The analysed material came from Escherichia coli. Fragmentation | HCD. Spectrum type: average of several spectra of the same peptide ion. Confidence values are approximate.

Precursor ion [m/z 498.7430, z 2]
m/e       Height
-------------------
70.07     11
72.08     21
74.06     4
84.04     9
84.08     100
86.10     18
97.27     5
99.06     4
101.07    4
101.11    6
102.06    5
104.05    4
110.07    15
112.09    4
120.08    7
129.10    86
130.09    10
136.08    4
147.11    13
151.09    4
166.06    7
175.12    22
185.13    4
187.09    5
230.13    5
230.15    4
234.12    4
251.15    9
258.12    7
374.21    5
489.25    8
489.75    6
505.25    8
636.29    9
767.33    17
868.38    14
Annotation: 74.06 -> imm(T), 84.04 -> imm(Q-NH3), 84.08 -> imm(K-NH3), 101.07 -> imm(Q), 101.11 -> a1, 104.05 -> imm(M), 112.09 -> imm(R-NH3), 175.12 -> y1, 230.15 -> b2, 374.21 -> y3, 505.25 -> y4, 636.29 -> y5, 767.33 -> y6, 868.38 -> y7
Interpretation: KTMMMAQR
Assignment confidence: 99%
Not ruled out: none close
Molecular formula: C39H73N13O11S3 | Explained intensity: 45% | From protein: DNA topoisomerase 1 (topA, P06612) | Residues whose order the peaks leave open: A6-Q7